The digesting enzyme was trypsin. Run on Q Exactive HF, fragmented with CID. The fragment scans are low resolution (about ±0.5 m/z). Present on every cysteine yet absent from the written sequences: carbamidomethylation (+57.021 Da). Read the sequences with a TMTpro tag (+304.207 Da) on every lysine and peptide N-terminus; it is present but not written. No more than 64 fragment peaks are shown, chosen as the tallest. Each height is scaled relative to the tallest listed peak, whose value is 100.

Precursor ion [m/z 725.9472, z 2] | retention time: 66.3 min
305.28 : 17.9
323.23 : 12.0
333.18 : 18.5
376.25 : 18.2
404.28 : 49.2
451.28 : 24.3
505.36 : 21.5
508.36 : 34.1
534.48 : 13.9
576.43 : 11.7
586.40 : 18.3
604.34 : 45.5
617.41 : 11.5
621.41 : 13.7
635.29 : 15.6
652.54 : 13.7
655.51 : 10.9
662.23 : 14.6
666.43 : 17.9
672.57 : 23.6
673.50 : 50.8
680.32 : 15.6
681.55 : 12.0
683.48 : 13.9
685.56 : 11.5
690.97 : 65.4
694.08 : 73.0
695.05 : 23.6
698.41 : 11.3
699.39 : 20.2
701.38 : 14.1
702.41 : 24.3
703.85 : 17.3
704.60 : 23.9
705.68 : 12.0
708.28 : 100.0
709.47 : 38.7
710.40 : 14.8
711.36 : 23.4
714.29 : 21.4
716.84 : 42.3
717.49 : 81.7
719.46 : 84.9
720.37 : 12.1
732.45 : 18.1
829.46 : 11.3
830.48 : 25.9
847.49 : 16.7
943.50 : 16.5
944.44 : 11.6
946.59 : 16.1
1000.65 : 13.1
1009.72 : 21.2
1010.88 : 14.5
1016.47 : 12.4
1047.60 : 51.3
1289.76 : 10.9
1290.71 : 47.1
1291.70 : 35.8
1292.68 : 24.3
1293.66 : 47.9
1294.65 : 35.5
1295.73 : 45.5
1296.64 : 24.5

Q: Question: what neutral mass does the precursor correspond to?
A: 1449.880 Da = 2 × (m/z − 1.00728).

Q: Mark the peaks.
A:
m/z 376.25: a1
m/z 404.28: b1
m/z 451.28: y1
m/z 505.36: b2
m/z 508.36: y2
m/z 576.43: a3
m/z 586.40: b3-H2O
m/z 604.34: b3 or y3-H2O
m/z 702.41: y4-NH3
m/z 716.84: precursor-H2O^2
m/z 719.46: y4
m/z 720.37: y4 M+1
m/z 732.45: b4
m/z 829.46: b5
m/z 830.48: y5-NH3
m/z 847.49: y5
m/z 943.50: b6
m/z 944.44: b6 M+1
m/z 946.59: y6
m/z 1000.65: b7
m/z 1047.60: y7

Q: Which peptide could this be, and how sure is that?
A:
  VTVQPNGK (0.99)

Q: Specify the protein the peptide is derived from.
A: ATP-dependent RNA helicase SUPV3L1, mitochondrial (SUPV3L1, Q8IYB8), residues 260 to 267.